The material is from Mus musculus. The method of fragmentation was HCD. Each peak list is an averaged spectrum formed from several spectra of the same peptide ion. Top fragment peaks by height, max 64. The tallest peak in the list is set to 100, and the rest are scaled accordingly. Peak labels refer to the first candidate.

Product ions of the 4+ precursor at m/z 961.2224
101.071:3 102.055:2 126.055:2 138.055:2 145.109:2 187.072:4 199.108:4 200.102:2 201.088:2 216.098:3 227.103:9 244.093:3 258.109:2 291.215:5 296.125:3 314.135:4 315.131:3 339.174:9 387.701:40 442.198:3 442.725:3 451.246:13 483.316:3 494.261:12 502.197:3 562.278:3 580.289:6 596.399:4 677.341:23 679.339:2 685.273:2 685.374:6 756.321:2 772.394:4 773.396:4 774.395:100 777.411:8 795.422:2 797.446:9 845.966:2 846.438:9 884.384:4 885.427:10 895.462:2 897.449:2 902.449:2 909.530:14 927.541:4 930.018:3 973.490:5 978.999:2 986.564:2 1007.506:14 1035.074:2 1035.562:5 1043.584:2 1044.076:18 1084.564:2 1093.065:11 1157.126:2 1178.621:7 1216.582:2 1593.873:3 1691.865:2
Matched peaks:
774.395 y5
387.701 y5^2
677.341 y4
1044.076 b17-H3PO4^2
909.530 b7-H3PO4
1007.506 b7
451.246 y2
494.261 internal PPALD
1093.065 b17^2
885.427 y6-NH3
339.174 y4^2
227.103 internal PE
797.446 b12-H3PO4^2
846.438 b12^2
777.411 b5-H2O
685.374 internal PEK[iTRAQ4plex]GE
580.289 y3
291.215 y1
973.490 y7
596.399 b4-H3PO4
199.108 internal TP
773.396 b11-NH3^2
314.135 internal TPD
187.072 internal GE
483.316 b3-H3PO4
244.093 internal GGE
930.018 b15-H3PO4^2
442.198 internal PESQ
315.131 internal GGEA
296.125 internal TPD-H2O
101.071 Imm-Q
442.725 y6-H2O^2
1593.873 b12-H3PO4
562.278 y3-H2O
216.098 internal SQ
902.449 y6
1216.582 y10
978.999 b15^2
986.564 b16-H3PO4^2
845.966 b13-H3PO4^2
200.102 internal AQ
795.422 b5
1157.126 b19-H3PO4^2
145.109 intact tag
258.109 internal GEA
201.088 internal EA
102.055 Imm-E
1691.865 b12
Proposed sequence: [iTRAQ4plex]-RLS[Phospho]LTPDPEK[iTRAQ4plex]GEPPALDPESQGGEAQPPEC[Carbamidomethyl]K[iTRAQ4plex] (0.80) / [iTRAQ4plex]-RLSLT[Phospho]PDPEK[iTRAQ4plex]GEPPALDPESQGGEAQPPEC[Carbamidomethyl]K[iTRAQ4plex] (0.20)
Source protein: FK506-binding protein 15 (Fkbp15, Q6P9Q6) | Location: 1089-1119